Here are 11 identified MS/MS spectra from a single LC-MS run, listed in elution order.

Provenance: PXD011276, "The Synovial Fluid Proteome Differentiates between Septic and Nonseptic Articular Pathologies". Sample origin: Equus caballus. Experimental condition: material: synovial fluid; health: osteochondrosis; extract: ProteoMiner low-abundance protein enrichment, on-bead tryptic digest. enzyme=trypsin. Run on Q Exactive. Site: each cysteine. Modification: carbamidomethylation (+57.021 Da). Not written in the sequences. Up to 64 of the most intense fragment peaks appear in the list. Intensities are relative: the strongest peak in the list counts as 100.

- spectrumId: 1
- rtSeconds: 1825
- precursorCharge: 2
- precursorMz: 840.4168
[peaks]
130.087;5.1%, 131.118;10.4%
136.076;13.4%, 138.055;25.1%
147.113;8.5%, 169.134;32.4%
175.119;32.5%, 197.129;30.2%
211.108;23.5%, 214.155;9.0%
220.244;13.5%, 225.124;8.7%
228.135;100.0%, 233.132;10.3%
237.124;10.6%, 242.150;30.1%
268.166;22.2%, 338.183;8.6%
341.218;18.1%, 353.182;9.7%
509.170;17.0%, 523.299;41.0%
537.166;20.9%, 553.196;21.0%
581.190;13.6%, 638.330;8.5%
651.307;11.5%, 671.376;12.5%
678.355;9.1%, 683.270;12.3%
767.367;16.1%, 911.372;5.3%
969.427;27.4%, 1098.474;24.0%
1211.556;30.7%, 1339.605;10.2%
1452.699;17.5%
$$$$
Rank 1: VQLQLESDEDGKYR
P(correct): 99%
Annotation: 228.135: b2 | 523.299: y4 | 175.119: y1 | 1211.556: y10 | 242.150: QL internal | 969.427: y8 | 1098.474: y9 | 211.108: b2-17 | 341.218: b3 | 1452.699: y12 | 767.367: y6 | 136.076: imm(Y) | 1339.605: y11 | 214.155: QL-28 internal | 338.183: y2 | 638.330: y5

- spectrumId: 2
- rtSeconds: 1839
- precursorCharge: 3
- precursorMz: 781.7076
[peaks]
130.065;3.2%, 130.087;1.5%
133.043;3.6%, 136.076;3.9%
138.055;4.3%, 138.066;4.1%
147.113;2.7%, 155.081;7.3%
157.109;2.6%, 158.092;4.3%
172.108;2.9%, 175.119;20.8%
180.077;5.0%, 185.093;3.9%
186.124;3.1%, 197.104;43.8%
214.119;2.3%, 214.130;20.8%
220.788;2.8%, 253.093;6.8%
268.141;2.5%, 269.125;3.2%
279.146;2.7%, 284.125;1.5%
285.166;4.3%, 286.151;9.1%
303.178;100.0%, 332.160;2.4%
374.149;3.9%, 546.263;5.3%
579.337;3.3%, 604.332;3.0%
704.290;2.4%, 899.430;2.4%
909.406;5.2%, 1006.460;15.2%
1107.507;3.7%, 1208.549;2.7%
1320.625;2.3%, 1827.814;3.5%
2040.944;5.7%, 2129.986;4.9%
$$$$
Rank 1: GRPGPRPWCATTPSFEQDQR
P(correct): 90%
Annotation: 303.178: y2 | 197.104: b2-17 | 214.130: b2 | 175.119: y1 | 1006.460: y8 | 286.151: y2-17 | 155.081: PG internal | 2040.944: b18 | 546.263: y4 | 909.406: y7 | 2129.986: y18 | 158.092: y1-17 | 285.166: y2-18 | 185.093: PS internal | 1107.507: y9 | 133.043: imm(C(cam)) | 604.332: b6-17 | 1208.549: y10 | 157.109: y1-18 | 704.290: PSFEQD internal | 899.430: b16^2+ | 332.160: PSF internal | 1320.625: b12-17

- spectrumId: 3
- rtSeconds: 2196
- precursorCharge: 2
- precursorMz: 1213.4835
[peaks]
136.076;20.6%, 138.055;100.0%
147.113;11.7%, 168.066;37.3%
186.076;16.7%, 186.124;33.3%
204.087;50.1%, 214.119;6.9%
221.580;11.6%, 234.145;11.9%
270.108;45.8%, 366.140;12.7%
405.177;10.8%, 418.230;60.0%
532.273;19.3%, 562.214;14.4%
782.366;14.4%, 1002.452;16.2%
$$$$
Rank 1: NVPGDYECECAEGYSYNPSSK
P(correct): 90%
Annotation: 418.230: y4 | 270.108: PGD internal | 186.124: a2 | 136.076: imm(Y) | 532.273: y5 | 1002.452: y9 | 782.366: y7 | 562.214: PGDYE internal | 234.145: y2 | 147.113: y1 | 214.119: b2

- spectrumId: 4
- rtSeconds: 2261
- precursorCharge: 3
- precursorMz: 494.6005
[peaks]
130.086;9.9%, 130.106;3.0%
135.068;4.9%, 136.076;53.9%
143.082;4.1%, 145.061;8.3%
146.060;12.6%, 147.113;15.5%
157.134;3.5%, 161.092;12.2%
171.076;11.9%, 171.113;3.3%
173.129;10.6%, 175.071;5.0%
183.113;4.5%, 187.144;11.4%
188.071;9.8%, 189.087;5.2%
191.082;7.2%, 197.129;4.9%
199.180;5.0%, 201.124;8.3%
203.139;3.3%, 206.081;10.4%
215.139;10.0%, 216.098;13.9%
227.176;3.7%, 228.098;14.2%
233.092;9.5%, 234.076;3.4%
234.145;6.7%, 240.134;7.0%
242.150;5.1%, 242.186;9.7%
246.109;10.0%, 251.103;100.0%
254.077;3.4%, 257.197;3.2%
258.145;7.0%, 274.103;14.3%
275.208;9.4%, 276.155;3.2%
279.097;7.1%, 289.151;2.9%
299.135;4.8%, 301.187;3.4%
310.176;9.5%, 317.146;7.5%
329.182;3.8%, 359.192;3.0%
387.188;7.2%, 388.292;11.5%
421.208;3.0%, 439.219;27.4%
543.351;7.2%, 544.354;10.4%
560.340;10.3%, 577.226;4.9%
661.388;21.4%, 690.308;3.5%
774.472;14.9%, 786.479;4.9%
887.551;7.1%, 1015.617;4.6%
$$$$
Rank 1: DYTSGALLTGDLKK
P(correct): 99%
Annotation: 251.103: a2 | 136.076: imm(Y) | 661.388: y6 | 147.113: y1 | 774.472: y7 | 274.103: TGD internal | 228.098: TSG-18 internal | 216.098: SGA internal | 161.092: TS-28 internal | 171.076: TS-18 internal | 388.292: y3 | 187.144: LT-28 internal | 560.340: y5 | 246.109: TSG internal | 215.139: LT internal | 130.086: y1-17 | 242.186: LK internal | 275.208: y2 | 145.061: SG internal | 317.146: TSGA internal | 387.188: LTGD internal | 887.551: y8 | 279.097: b2 | 189.087: TS internal | 242.150: GAL internal | 199.180: LL-28 internal | 197.129: LT-18 internal | 577.226: b6-18 | 1015.617: y10 | 329.182: SGAL internal | 227.176: LL internal | 690.308: b7-18 | 257.197: y2-18

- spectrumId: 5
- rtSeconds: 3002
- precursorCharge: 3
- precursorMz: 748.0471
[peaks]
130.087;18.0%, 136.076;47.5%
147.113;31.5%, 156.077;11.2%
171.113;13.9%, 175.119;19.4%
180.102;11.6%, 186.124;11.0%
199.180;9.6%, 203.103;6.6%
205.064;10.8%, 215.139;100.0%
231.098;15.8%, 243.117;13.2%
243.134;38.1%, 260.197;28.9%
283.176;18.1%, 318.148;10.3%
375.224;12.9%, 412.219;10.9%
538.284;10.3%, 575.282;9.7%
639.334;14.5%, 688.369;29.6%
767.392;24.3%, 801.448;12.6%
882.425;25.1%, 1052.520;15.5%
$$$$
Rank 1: LEPGKEYLIM[Oxidation]GLDGATYDLK
P(correct): 90%
Annotation: 215.139: a2 | 136.076: imm(Y) | 243.134: b2 | 147.113: y1 | 688.369: PGKEYL internal | 260.197: y2 | 882.425: y8 | 767.392: y7 | 283.176: PGK internal | 130.087: y1-17 | 1052.520: y10 | 639.334: y5 | 171.113: GL internal | 375.224: y3 | 186.124: GK internal | 412.219: EPGK internal | 205.064: M[Oxidation]G internal | 318.148: IM[Oxidation]G internal | 538.284: y4 | 575.282: PGKEY internal

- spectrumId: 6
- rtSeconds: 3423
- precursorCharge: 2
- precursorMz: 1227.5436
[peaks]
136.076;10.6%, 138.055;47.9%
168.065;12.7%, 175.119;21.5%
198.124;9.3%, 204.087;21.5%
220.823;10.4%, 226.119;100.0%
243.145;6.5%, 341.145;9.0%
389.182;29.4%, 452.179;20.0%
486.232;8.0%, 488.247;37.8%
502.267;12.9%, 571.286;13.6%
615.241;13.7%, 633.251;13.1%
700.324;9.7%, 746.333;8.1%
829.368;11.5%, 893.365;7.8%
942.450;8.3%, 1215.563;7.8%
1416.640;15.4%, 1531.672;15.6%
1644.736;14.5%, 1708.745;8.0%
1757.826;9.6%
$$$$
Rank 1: EDPQYLLDSNSWIEEM[Oxidation]PSER
P(correct): 90%
Annotation: 488.247: y4 | 389.182: PQY internal | 175.119: y1 | 452.179: b4-18 | 1531.672: y13-64 | 1416.640: y12-64 | 615.241: b5-18 | 571.286: y5-64 | 633.251: b5 | 502.267: PQYL internal | 829.368: y7-64 | 136.076: imm(Y) | 700.324: y6-64 | 1757.826: y15-64 | 341.145: DPQ internal | 942.450: y8-64 | 746.333: b6 | 1708.745: y14 | 893.365: y7 | 1215.563: y10-64

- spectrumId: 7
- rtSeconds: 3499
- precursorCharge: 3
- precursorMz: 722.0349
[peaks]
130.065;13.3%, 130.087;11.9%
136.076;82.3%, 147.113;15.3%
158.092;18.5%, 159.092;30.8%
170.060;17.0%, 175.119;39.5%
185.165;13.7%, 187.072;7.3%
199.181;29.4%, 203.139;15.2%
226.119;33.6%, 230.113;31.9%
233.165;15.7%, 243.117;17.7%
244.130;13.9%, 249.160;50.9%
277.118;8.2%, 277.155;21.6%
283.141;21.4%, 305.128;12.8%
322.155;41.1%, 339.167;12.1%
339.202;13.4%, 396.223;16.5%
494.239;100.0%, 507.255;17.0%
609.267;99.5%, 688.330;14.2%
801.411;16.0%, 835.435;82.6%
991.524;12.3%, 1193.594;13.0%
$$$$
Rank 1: LYEGPQLVADSGVIIDTSMR
P(correct): 90%
Annotation: 494.239: y4 | 609.267: y5 | 835.435: y7 | 136.076: imm(Y) | 249.160: a2 | 175.119: y1 | 226.119: PQ internal | 277.155: b2 | 283.141: GPQ internal | 158.092: y1-17 | 396.223: GPQL internal | 801.411: b7 | 688.330: b6 | 244.130: SGV internal | 339.202: PQL internal | 1193.594: y11 | 991.524: y9 | 187.072: EG internal

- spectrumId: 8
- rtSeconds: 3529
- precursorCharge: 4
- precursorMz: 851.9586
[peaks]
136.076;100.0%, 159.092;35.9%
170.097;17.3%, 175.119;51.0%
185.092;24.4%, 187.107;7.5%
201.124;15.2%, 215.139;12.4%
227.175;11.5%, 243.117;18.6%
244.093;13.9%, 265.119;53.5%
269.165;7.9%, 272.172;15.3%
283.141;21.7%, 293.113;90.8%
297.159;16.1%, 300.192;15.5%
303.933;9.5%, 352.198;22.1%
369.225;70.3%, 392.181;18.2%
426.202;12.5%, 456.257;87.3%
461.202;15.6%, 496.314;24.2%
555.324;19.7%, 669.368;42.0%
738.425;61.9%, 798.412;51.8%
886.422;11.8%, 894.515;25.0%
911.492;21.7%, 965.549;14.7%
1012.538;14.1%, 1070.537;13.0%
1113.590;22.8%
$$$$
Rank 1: YEVSVYALKDTLTSRPAQGIVTTLENVSPPR
P(correct): 90%
Annotation: 136.076: imm(Y) | 293.113: b2 | 456.257: y4 | 369.225: y3 | 265.119: a2 | 798.412: y7 | 175.119: y1 | 669.368: y6 | 185.092: SP internal | 1113.590: y10 | 352.198: y3-17 | 911.492: y8 | 555.324: y5 | 392.181: b3 | 461.202: b4-18 | 272.172: y2 | 201.124: VT internal | 1012.538: y9 | 244.093: EN internal | 215.139: TL internal | 187.107: VS internal

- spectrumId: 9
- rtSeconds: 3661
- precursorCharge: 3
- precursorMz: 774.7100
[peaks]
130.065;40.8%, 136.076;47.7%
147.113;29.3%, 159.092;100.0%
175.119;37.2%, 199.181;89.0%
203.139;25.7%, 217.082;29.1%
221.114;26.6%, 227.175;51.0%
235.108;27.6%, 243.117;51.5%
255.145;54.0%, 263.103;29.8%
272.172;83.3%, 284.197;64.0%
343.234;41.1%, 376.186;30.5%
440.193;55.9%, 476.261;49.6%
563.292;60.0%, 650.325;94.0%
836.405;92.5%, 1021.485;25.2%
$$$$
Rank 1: LLGLSEITCEANGQWSSGFPR
P(correct): 90%
Annotation: 159.092: imm(W) | 650.325: y6 | 836.405: y7 | 199.181: a2 | 272.172: y2 | 284.197: b3 | 563.292: y5 | 255.145: y2-17 | 227.175: b2 | 476.261: y4 | 175.119: y1 | 217.082: SE internal | 1021.485: y9

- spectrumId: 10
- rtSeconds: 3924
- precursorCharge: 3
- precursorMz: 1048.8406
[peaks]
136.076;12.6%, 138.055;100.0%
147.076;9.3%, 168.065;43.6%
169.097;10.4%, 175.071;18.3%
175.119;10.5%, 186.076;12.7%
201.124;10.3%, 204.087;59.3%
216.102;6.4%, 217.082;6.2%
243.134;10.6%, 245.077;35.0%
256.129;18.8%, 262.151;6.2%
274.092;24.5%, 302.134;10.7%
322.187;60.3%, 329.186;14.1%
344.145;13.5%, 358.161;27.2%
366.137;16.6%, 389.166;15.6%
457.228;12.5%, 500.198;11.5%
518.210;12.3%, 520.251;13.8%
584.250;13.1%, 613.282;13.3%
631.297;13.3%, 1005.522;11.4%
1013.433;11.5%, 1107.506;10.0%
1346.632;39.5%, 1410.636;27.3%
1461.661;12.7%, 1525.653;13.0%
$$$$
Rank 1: SSVDELVGIDYSLLKDPAASASNLDM[Oxidation]DFR
P(correct): 90%
Annotation: 322.187: y2 | 1346.632: y13-64 | 1410.636: y13 | 358.161: DEL internal | 256.129: b3-18 | 175.071: b2 | 389.166: b4 | 520.251: y4-64 | 344.145: VDE internal | 613.282: b6-18 | 631.297: b6 | 584.250: y4 | 1525.653: y14 | 1461.661: y14-64 | 136.076: imm(Y) | 457.228: VDEL internal | 518.210: b5 | 500.198: b5-18 | 1013.433: y8 | 302.134: SVD internal | 175.119: y1 | 1107.506: y10-64 | 147.076: a2

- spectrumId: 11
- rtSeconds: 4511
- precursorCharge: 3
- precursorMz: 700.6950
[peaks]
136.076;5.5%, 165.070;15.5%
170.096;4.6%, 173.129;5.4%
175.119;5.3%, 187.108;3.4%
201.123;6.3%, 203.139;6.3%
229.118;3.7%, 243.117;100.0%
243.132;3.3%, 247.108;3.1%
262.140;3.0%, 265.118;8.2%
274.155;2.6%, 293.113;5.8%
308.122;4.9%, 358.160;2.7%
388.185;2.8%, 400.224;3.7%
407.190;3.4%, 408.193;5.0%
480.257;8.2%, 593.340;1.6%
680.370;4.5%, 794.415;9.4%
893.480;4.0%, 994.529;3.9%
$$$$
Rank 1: EYIVDLEMLTVNSLGTFR
P(correct): 90%
Annotation: 794.415: y7 | 480.257: y4 | 265.118: a2 | 293.113: b2 | 136.076: imm(Y) | 175.119: y1 | 680.370: y6 | 893.480: y8 | 994.529: y9 | 388.185: b3-18 | 358.160: DLE internal | 593.340: y5